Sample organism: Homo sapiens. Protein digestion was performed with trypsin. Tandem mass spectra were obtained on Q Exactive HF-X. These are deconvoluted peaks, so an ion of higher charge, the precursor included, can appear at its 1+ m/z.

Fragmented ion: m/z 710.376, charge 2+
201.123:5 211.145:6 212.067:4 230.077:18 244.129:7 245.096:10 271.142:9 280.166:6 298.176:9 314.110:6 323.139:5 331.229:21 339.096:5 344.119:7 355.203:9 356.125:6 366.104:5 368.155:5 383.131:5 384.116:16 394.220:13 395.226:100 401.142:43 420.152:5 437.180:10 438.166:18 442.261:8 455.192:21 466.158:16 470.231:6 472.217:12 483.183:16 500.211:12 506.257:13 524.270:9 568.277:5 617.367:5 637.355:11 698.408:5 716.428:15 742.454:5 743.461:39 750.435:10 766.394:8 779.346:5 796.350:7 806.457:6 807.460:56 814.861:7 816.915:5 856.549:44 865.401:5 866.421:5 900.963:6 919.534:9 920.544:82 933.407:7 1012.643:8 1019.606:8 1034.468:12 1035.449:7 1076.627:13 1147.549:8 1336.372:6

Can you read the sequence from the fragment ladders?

The precursor sits at m/z 710.376 with charge 2+, so the neutral mass is 1418.737 Da.

Here is the y series, read from the C-terminus and starting from water plus a proton (19.018):
y 298.176: +279.158 = a gap, not read here
y 395.226: +97.050 = P
y 524.270: +129.044 = E
y 637.355: +113.085 = L/I
y 750.435: +113.080 = L/I
y 807.460: +57.025 = G
y 920.544: +113.084 = L/I
y 1019.606: +99.062 = V
y 1076.627: +57.021 = G
Remainder from the last y ion to MH+: 343.12 = a gap, not read here

b series, N-terminal end first, starting from the mass of a proton (1.007):
b2 230.077: +229.070 = a mass that would fit D + N
b3 344.119: +114.042 = N
b4 401.142: +57.023 = G
b5 500.211: +99.069 = V

These steps get as far as {229.070}NGVLGLLEP{279.158}, leaving the gaps open. Each L may be isoleucine.

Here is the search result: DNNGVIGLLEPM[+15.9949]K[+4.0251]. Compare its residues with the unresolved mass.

The gap of 229.070 is DN, calculated 229.070.
The gap of 279.158 is M[+15.9949]K[+4.0251], calculated 279.155.
The peptide's calculated mass is 1418.738 Da.

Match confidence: 0.99
Ions assigned:
212.067: b2-18
230.077: b2
245.096: int. PM[+15.9949]
271.142: int. NGV
280.166: y2-18
298.176: y2
331.229: y3-64
344.119: b3
383.131: b4-18
384.116: b4-17
395.226: y3
401.142: b4
472.217: a5
483.183: b5-17
500.211: b5
506.257: y4-18
524.270: y4
637.355: y5
743.461: y7-64
750.435: y6
807.460: y7
856.549: y8-64
920.544: y8
1012.643: y10-64
1019.606: y9
1076.627: y10